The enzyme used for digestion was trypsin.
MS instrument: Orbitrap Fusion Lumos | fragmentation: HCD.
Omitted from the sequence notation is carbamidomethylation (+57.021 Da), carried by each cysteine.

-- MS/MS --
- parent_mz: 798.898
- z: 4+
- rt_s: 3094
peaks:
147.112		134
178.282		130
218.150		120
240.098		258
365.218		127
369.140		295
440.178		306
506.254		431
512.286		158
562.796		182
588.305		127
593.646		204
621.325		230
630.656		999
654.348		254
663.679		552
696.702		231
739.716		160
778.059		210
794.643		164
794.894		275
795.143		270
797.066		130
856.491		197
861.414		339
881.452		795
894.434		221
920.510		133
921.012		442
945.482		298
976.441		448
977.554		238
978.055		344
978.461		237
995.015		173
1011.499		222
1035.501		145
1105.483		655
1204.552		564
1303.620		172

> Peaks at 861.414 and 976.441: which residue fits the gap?
The two peaks differ by 115.027; this matches aspartate (D), residue mass 115.027.

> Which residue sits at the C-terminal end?
Lysine (K).

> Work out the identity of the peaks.
147.112 [y1], 218.150 [y2], 365.218 [y3], 512.286 [y4], 861.414 [y7], 976.441 [y8], 1105.483 [y9], 1204.552 [y10], 1303.620 [y11], 978.461 [y16++], 1011.499 [b8], 506.254 [b8++], 562.796 [b9++], 881.452 [b14++], 945.482 [b15++], 630.656 [b15+++], 995.015 [b16++], 663.679 [b16+++], 696.702 [b17+++], 739.716 [b18+++], 778.059 [b19+++], 797.066 [b20+++], 894.434 [b22+++], 794.643 [prec-NH3++++], 794.894 [prec-NH3++++ M+1], 795.143 [prec-NH3++++ M+2]

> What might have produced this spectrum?
FLNRHDLDLICRAHQVVEDGYEFFAK, 99%

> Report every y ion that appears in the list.
y1, y2, y3, y4, y7, y8, y9, y10, y11 and y16.

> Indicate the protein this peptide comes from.
Serine/threonine-protein phosphatase PP1-beta catalytic subunit (PPP1CB, P62140, Homo sapiens), residues 234 to 259.